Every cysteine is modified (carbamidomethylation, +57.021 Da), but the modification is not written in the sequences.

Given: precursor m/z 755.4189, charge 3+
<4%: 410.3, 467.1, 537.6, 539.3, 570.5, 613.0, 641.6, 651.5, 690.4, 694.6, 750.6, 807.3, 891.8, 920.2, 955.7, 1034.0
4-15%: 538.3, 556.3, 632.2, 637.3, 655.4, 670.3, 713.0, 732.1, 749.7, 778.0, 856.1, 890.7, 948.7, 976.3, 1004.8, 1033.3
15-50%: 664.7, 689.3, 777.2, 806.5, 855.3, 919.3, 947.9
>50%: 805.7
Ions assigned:
m/z 805.7: y15 2+
m/z 855.3: y16 2+
m/z 777.2: y14 2+
m/z 947.9: y19 2+
m/z 919.3: y18 2+
m/z 664.7: y12 2+
m/z 689.3: y22 3+
m/z 976.3: y20 2+
m/z 890.7: y17 2+
m/z 732.1: y24 3+
m/z 749.7: precursor-H2O 3+
m/z 1033.3: y22 2+
m/z 713.0: y23 3+
m/z 1004.8: y21 2+
m/z 655.4: b10
m/z 670.3: y21 3+
m/z 538.3: b9-H2O
m/z 556.3: b9
m/z 637.3: b10-H2O
m/z 539.3: b9-H2O iso1
m/z 467.1: b8-H2O
Candidate sequences: {"AGAGGGGGAVGPQPSAKPRPKPPPR": "90%"}
PTMs: none
Monoisotopic mass: 2263.2298 Da
Share of listed intensity explained: 81%
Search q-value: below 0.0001
Organism: Mus musculus
Observed mass: 2263.235 Da

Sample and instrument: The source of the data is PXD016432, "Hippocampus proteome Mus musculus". The sample was sourced from Mus musculus. Enzyme: trypsin. Measured on Orbitrap Fusion ETD (HCD). The fragment scans are low resolution (about ±0.5 m/z).